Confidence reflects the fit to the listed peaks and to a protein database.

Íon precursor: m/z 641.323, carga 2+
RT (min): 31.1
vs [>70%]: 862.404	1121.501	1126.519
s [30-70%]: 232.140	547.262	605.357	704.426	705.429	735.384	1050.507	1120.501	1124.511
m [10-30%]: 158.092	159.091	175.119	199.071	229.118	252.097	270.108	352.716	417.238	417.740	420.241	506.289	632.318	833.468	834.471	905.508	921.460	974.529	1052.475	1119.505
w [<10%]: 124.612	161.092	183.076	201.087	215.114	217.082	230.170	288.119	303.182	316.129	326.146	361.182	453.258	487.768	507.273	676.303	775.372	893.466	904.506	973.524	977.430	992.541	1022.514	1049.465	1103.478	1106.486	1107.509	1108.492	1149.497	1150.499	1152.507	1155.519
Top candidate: (tmtpro)-DSVEWEGR
Match probability: 0.99
Molecular formula: C49[13C]7H85N13[15N]2O19; Monoisotopic mass: 1280.6322 Da; Share of listed intensity explained: 34%; Cleavages seen: 7 of 7; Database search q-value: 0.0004; Organism: Mus musculus
Annotation: y1 = 175.119, y2 = 232.140, y3 = 361.182, y4 = 547.262, y5 = 676.303, y6 = 775.372, y7 = 862.404, b1 = 420.241, b2 = 507.273, b4 = 735.384, b5 = 921.460, b6 = 1050.507, y1-NH3 = 158.092, y2-NH3 = 215.114, a5 = 893.466, a6 = 1022.514, precursor-H2O^2 = 632.318, imm(W) = 159.091

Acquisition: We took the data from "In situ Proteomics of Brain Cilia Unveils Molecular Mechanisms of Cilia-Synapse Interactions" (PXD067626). The sample was prepared from Mus musculus. Recorded for this sample: extract: streptavidin-enriched biotinylated proteins; fraction: fraction 1. Protein cleavage by trypsin. MS/MS fragmentation: HCD.